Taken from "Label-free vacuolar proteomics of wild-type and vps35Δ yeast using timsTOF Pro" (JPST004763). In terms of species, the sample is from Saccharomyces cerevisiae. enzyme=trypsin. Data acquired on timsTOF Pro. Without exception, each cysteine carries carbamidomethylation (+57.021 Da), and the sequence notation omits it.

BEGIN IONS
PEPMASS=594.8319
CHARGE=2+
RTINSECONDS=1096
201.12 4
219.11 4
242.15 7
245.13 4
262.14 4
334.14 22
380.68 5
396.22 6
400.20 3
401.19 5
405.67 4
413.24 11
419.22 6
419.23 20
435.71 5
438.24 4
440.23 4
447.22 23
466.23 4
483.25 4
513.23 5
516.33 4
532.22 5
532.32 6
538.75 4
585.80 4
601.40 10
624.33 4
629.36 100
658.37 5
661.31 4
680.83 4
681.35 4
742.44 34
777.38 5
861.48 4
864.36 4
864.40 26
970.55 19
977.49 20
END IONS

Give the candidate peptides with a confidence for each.
FADILPGQLSK
ID confidence: 99%

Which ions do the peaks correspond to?
b2 219.11; b3 334.14; internal LPGQ 396.22; internal ADIL 413.24; a4 419.23; b4 447.22; internal PGQLS 483.25; y5 532.32; y6 629.36; y7 742.44; y9 970.55

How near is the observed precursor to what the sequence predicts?
The calculated m/z equals 594.8348; accordingly, the error equals -4.9 ppm.

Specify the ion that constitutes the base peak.
m/z 629.36 is assigned as y6, that is, the last 6 residues (PGQLSK), charge 1+.

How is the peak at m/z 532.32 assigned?
The ion y5 gives the peak at m/z 532.32; it corresponds to the last 5 residues (GQLSK), charge 1+.